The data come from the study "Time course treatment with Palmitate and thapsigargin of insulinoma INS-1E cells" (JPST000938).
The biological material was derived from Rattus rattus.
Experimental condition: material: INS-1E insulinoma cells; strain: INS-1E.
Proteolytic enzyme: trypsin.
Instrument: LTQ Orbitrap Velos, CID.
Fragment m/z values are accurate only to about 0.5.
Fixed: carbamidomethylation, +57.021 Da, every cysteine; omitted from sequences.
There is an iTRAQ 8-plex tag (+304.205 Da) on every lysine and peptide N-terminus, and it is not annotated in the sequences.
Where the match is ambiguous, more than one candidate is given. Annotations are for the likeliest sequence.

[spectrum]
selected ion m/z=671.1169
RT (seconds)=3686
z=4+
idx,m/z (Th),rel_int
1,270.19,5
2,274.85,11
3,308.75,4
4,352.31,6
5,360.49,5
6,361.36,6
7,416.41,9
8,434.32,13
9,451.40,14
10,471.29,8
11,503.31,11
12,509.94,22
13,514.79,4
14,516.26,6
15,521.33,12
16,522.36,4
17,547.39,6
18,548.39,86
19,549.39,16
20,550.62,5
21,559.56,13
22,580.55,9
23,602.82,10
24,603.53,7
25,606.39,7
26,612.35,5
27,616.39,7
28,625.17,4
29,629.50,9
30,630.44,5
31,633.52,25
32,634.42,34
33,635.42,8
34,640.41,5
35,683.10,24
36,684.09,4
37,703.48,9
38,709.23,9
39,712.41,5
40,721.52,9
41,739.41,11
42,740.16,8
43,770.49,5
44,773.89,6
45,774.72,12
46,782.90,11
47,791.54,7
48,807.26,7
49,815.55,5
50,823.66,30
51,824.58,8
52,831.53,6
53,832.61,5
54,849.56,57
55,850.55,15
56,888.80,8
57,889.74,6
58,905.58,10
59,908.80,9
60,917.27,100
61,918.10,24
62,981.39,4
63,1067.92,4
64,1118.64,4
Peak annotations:
y1	451.40
y2	548.39
y2^2	274.85
y4	791.54
y5	905.58
y6^2	509.94
y7^2	559.56
y8^2	602.82
y10^2	709.23
y14^2	917.27
b1	434.32
b2	521.33
b3	634.42
b4	721.52
b5	849.56
b8	1118.64
b9^2	633.52
b10^2	683.10
b11^2	739.41
b2-18	503.31
b3-18	616.39
b4-18	703.48
b13-18^2	823.66
a3	606.39
b12^2 or y11^2	782.90
b2+i	522.36
y2+i	549.39
b3+i	635.42
b5+i	850.55
Top candidate: ESLSQPGDFVLSVLNDQPK - confident, 99%
Share of listed intensity explained: 71%; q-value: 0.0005; Protein match: Tyrosine-protein phosphatase non-receptor type 6 (Ptpn6, P81718); Position in protein: 139-157; Residues the ladder does not order: P6-D8, D16-Q17